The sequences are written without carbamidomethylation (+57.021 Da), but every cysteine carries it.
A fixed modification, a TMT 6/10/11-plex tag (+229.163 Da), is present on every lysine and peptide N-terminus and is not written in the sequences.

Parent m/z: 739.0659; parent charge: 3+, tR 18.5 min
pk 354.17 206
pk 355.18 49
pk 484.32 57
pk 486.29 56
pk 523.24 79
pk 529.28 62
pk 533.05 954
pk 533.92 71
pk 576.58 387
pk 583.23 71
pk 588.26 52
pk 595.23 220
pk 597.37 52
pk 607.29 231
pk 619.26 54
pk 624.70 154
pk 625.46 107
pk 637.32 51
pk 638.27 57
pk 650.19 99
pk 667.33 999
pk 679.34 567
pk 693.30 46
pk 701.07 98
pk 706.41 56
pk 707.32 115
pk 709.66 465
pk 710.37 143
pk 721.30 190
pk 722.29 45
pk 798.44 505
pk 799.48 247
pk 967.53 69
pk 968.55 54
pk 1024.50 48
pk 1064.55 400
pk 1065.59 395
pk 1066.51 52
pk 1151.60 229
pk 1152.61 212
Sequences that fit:
* QQPSQPQQPPPTQQAVAR | likely, 80%
* other | unlikely, 20%
Fragment assignments: {"y9": 967.53, "y9++": 484.32, "y10 +P": 1064.55, "y10++": 533.05, "y13++ +PQQ": 709.66, "b2 +QQ": 486.29, "b3 +P": 583.23, "b5 +SQ": 798.44, "b8 +PQQ": 1151.60, "b8++": 576.58, "b9++ +P": 624.70, "b5 13C": 799.48, "y9 13C": 968.55}

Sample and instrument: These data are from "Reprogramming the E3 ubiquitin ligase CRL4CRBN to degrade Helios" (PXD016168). The sample was sourced from Homo sapiens. Sample conditions: run type: fraction series; strain: Jurkat; material: cells; health: T-cell acute lymphoblastic leukemia cell line; time: 4 hours; tmt channels: vehicle (DMSO) x3, ALV1 1 µM, ALV2 1 µM; fraction: 7. The protease here was trypsin. The instrument in this experiment was Orbitrap Fusion Lumos; ions were fragmented by CID. The fragment scans are low resolution (about ±0.5 m/z).